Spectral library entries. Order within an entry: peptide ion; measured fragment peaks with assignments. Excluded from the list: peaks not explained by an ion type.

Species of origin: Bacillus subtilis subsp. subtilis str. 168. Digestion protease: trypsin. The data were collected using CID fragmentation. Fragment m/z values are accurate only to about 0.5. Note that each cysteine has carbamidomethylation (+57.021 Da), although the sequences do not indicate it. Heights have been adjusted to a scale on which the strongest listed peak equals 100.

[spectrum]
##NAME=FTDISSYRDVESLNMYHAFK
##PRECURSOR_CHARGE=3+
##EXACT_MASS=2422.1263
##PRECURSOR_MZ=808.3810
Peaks
346.16 <7> b(3)-H2O
364.08 <13> b(3)
449.27 <7> a(4)
502.24 <6> y(4)
665.37 <19> y(5)
700.98 <9> b(12)++
725.88 <13> y(18)+++
778.48 <5> y(6)-H2O
880.16 <7> b(15)++
887.23 <12> y(14)++
910.45 <33> y(7)
911.53 <14> y(7) 13C
930.74 <29> y(15)++
974.25 <100> y(16)++
1030.39 <31> y(17)++ or b(17)++
1065.67 <18> b(18)++
1085.54 <5> b(9)
1088.32 <85> y(18)++
1110.57 <14> y(9)
1111.67 <7> y(9) 13C
1138.85 <33> y(19)++ or b(19)++
1184.50 <6> b(10)
1239.72 <6> y(10)
1240.62 <6> y(10) 13C
1313.70 <5> b(11)
Est. probability: 99%

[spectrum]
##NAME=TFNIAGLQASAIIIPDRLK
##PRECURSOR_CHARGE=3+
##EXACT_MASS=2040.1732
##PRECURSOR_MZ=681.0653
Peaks
221.06 <6> a(2)
249.14 <5> b(2)
363.10 <7> b(3)
476.24 <6> b(4)
547.39 <4> b(5)
599.06 <4> y(11)++
628.39 <4> y(5)
663.09 <9> y(12)++
719.61 <6> y(13)++
748.21 <49> y(14)++
783.70 <100> y(15)++
840.29 <22> y(16)++
897.28 <100> y(17)++
Est. probability: 99%